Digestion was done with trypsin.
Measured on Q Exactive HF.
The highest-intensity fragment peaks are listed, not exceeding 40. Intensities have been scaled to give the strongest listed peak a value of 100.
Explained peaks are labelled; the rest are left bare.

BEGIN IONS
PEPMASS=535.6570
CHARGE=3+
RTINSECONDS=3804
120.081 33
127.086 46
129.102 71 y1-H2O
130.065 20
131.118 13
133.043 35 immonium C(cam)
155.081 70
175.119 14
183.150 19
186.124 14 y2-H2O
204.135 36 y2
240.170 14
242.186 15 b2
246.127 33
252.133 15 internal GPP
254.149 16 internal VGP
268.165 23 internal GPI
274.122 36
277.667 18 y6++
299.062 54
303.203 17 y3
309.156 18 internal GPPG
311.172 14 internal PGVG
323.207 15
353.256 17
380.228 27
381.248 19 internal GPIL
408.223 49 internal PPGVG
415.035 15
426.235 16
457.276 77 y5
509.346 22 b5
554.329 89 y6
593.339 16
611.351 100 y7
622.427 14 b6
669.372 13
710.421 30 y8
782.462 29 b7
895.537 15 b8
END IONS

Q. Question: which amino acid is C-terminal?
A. Lysine, K.

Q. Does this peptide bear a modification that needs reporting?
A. Yes. On the peptide: carbamidomethylation on C7.

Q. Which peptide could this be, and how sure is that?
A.
- LKGPILC[Carbamidomethyl]LVGPPGVGK: confident, 99%

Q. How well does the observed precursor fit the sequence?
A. We calculate m/z 535.6567, so the error is +0.5 ppm.